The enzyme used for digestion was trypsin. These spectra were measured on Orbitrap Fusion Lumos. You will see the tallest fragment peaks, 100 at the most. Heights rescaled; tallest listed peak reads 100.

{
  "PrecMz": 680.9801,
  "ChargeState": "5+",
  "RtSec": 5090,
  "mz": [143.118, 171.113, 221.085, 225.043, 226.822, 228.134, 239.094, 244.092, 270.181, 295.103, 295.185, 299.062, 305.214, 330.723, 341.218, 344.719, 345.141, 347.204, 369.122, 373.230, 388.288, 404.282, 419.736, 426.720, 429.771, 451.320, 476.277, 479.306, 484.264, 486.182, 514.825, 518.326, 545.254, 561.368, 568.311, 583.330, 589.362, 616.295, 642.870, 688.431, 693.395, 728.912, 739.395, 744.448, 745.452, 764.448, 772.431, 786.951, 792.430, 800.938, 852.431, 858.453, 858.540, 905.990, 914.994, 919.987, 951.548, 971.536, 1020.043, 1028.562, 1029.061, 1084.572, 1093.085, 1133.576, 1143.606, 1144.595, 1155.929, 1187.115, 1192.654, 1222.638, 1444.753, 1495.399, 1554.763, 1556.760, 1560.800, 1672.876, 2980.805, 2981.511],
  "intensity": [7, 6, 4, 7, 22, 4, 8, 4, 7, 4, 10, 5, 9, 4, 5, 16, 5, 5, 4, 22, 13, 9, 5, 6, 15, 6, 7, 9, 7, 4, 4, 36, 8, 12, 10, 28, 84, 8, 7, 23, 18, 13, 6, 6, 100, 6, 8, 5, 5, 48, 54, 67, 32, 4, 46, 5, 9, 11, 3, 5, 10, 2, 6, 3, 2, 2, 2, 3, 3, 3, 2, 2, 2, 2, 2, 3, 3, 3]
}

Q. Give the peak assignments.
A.
347.204 → y3+
484.264 → y4+
583.330 → y5+
852.431 → y8+
426.720 → y8++
642.870 → y9++
693.395 → y10++
728.912 → y11++
772.431 → y12++
800.938 → y13++
858.453 → y14++
914.994 → y15++
971.536 → y16++
1028.562 → y17++
1093.085 → y18++
1143.606 → y19++
1187.115 → y20++
1222.638 → y21++
404.282 → b1+
518.326 → b2+
589.362 → b3+
688.431 → b4+
745.452 → b5+
858.540 → b6+
792.430 → y13-NH3++
905.990 → y15-H2O++
1020.043 → y17-NH3++
1084.572 → y18-NH3++
561.368 → a3+
143.118 → internal AV-CO
171.113 → internal AV
228.134 → internal NL
244.092 → internal EN
270.181 → internal VGL
341.218 → internal NLI
345.141 → internal TEN
305.214 → intact tag
1029.061 → y17++ isotope

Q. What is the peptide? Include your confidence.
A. (tmtpro)-VNAVGLVASTENLIN(deam)GSATK(tmtpro)PGDVHTAR
Reliability: very high, 99%

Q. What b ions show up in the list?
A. b1, b2, b3, b4, b5 and b6.

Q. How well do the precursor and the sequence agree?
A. Computed m/z 680.9794, giving +1.0 ppm error.